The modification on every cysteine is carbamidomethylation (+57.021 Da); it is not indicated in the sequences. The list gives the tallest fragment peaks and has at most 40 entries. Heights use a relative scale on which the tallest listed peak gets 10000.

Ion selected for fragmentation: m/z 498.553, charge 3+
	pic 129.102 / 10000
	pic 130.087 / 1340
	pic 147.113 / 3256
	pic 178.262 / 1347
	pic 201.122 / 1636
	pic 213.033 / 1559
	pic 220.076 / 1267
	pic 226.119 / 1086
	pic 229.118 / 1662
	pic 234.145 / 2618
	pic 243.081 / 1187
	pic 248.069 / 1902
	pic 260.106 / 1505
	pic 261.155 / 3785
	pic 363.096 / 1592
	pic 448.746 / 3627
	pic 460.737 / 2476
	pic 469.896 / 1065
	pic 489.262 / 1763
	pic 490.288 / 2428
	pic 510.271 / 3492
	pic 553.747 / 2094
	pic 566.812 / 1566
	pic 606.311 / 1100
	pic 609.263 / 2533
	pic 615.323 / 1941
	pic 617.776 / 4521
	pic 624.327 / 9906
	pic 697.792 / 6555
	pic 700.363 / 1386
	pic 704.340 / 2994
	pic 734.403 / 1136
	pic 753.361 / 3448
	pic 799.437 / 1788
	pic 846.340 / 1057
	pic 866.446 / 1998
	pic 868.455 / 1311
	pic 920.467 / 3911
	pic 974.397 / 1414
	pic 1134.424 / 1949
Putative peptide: VCQGEREMAGDNK
Estimated probability: 90%
Close rivals: none in contention
Modifications: only the fixed ones | Elemental formula: C57H96N20O23S2 | Theoretical neutral mass: 1492.6399 Da | Matched intensity: 34% | Bond coverage: 5 of 12 | From protein: Stress-70 protein, mitochondrial (Hspa9, P38647) | Residues: 486-498 | Organism: Mus musculus | Order taken from the database: G4-D11
Fragment assignments: 147.113 [y1], 261.155 [y2], 553.747 [y10++], 617.776 [y11++], 697.792 [y12++], 260.106 [b2], 129.102 [y1-H2O], 130.087 [y1-NH3], 609.263 [y11-NH3++]

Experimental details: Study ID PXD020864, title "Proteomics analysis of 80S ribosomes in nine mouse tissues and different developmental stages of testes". In terms of species, the sample is from Mus musculus. Conditions of this sample: material: kidney; time: adult; extract: 80S ribosome (monosome) proteins. Peptides were generated by digestion with trypsin. MS instrument: Orbitrap Fusion Lumos | fragmentation: HCD.